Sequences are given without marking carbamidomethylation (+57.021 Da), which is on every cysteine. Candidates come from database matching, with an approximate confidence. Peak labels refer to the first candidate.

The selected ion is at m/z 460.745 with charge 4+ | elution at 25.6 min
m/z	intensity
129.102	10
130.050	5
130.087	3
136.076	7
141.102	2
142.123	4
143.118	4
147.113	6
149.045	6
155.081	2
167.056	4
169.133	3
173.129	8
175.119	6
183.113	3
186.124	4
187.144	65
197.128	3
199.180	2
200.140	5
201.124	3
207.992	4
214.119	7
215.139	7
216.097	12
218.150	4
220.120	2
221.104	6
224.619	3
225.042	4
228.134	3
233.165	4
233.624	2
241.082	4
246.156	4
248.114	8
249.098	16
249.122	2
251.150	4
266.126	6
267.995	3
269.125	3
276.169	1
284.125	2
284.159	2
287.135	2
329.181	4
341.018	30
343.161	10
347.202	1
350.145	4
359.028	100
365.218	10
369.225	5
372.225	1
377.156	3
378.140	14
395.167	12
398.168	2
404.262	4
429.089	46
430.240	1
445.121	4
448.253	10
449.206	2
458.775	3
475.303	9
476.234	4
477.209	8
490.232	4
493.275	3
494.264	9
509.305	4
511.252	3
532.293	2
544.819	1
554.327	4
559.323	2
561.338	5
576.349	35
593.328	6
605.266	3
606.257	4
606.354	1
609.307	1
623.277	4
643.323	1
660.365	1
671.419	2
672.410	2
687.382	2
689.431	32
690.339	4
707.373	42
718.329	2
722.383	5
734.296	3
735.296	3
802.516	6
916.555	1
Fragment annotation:
147.113 → y1 +K
404.262 → y3 +TR
475.303 → y4 +A
576.349 → y5 +T
689.431 → y6 +L
802.516 → y7 +I
916.555 → y8 +N
509.305 → y9^2+ +T
544.819 → y10^2+ +A
266.126 → b2 +QH
395.167 → b3 +E
623.277 → b5 +VE
129.102 → y1-H2O
130.087 → y1-NH3
559.323 → y5-NH3
671.419 → y6-H2O
672.410 → y6-NH3
248.114 → b2-H2O
249.098 → b2-NH3
377.156 → b3-H2O
378.140 → b3-NH3
477.209 → b4-NH3
605.266 → b5-H2O
606.257 → b5-NH3
735.296 → b6-NH3
269.125 → internal-ATN-H2O
287.135 → internal-ATN
329.181 → internal-TNI
430.240 → internal-TATR
Match: QHEVEEATNILTATRK (confidence 99%)
Chemical formula: C77H130N24O28 | Theoretical neutral mass: 1838.9486 Da | Share of listed intensity explained: 28% | Bonds covered: 12 of 15 | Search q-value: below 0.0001 | Protein match: Arf-GAP with coiled-coil, ANK repeat and PH domain-containing protein 2 (ACAP2, Q15057) | Taxon: Homo sapiens | Neutral mass: 1838.951 Da | Order not shown by the fragments: Q1-H2, V4-E5, T14-R15

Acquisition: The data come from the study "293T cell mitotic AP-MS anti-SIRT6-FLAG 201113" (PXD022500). The analysed material came from Homo sapiens. Sample conditions: strain: HEK293T; material: cells; treatment: paclitaxel (mitotic arrest); time: mitosis; medium: DMEM with 10% fetal bovine serum; extract: anti-FLAG immunoprecipitation, in-gel digest. Digestion enzyme: trypsin. Tandem mass spectra were obtained on Q Exactive HF by means of HCD fragmentation.